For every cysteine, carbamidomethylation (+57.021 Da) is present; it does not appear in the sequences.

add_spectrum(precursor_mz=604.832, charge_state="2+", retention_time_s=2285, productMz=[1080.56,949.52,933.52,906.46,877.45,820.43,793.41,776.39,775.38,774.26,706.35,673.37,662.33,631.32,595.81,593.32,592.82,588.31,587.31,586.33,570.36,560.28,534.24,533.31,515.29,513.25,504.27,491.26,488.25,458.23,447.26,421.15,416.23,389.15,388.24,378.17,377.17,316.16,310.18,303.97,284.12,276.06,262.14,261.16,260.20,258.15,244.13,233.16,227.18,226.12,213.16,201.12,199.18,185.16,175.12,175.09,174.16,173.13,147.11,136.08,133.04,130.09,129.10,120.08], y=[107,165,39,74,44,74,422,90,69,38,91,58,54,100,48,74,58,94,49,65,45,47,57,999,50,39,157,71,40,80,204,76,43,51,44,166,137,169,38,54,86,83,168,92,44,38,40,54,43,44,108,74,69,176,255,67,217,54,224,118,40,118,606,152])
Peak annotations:
147.11,y1 +K
260.20,y2 +I
533.31,y4 +CI
949.52,y8
1080.56,y9 +M
416.23,b4
129.10,y1-H2O
130.09,y1-NH3
388.24,a4
421.15,int. PYC
534.24,int. PYCI
133.04,imm C(cam)
136.08,imm Y
Top candidate: KMGVPYCIIK
P(correct): 99%
Lower-ranked matches: none found
Molecular formula: C55H93N13O13S2
Share of listed intensity explained: 36%
Bonds covered: 6 of 9
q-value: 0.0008
Protein match: Large ribosomal subunit protein eL8 (RPL7A, P62424)
Protein positions: 176-185
Taxon: Homo sapiens
Precursor neutral mass: 1207.649 Da
Residues whose order the peaks leave open: G3-V4, P5-Y6, C7-I8

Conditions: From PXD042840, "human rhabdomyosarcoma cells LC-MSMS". The biological source of the sample is Homo sapiens. Sample details: strain: RD cell line; EV-A71 strain H; material: cells; medium: DMEM with 2% FBS; treatment: EV-A71 infection + Pien Tze Huang; dose: 20 µg/mL Pien Tze Huang; MOI 0.01; time: 24 h. The peptides come from proteins digested with trypsin. Fragmentation: HCD; instrument: Q Exactive HF.